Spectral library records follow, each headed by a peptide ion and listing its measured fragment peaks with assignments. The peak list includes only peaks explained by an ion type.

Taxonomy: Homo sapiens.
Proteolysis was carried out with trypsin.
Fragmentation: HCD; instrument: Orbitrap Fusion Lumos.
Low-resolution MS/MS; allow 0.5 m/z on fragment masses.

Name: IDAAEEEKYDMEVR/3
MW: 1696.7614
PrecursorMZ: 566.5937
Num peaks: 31
157.1 39 y1-H2O
175.1 92 y1
201.2 352 a2
229.2 462 b2
272.2 52 a3
274.2 300 y2
300.2 125 b3
325.2 56 y5++
403.2 61 y3
470.7 84 y7++
526.4 59 y8-H2O++
534.3 216 y4
590.8 104 y9-H2O++
600.0 131 y9++
649.3 220 y5
650.3 52 y5 13C
664.4 170 y10++
700.0 437 y11++
735.5 999 y12++
792.8 841 y13++
812.3 472 y6
813.3 170 y6 13C
940.5 246 y7
941.5 97 y7 13C
1051.5 66 y8-H2O
1069.5 219 y8
1070.5 118 y8 13C
1198.5 169 y9
1199.5 97 y9 13C
1327.6 79 y10
1328.6 45 y10 13C
ID confidence: firm